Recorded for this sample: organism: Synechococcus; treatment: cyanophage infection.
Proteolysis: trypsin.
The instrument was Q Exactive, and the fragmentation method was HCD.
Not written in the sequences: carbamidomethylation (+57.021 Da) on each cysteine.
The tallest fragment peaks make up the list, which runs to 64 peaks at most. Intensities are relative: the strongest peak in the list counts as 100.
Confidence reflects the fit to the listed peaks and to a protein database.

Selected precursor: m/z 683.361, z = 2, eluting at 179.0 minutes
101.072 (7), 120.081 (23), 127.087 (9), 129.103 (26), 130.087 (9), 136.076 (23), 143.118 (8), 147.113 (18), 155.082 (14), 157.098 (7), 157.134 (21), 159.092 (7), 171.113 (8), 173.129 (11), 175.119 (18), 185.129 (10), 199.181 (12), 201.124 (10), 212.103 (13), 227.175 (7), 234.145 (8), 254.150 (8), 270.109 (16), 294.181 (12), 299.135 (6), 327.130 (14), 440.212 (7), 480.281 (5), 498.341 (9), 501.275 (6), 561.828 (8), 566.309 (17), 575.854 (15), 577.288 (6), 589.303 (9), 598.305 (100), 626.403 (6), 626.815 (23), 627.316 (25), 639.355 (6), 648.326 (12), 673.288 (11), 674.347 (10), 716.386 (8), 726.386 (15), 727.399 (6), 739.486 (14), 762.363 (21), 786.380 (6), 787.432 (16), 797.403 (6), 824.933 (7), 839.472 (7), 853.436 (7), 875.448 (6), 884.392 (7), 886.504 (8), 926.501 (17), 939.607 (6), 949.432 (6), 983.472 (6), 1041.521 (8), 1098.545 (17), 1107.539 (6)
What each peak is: 147.113 = y1 +K | 294.181 = y2 +F | 480.281 = y4 +SV | 627.316 = y5 +M[Oxidation] | 726.386 = y6 +V | 839.472 = y7 +L | 926.501 = y8 +S | 1041.521 = y9 +D | 1098.545 = y10 +G | 598.305 = y11^2 +P | 626.815 = y12^2 +G | 171.113 = b2 +LG | 440.212 = b5 +PGD | 129.103 = y1-H2O | 130.087 = y1-NH3 | 566.309 = y11-CH4SO^2 | 589.303 = y11-H2O^2 | 143.118 = a2 | 674.347 = prec-H2O^2 | 127.087 = int(GP-CO) | 155.082 = int(GP) | 173.129 = int(SL-CO) | 201.124 = int(SL) | 212.103 = int(GPG) | 270.109 = int(PGD) | 327.130 = int(GPGD) | 120.081 = immonium F
Peptide: LGPGDSLVM[Oxidation]SVFK, secure, 99%
PTMs: oxidation on M9 | Bonds covered: 11 of 12 | Observed mass: 1364.707 Da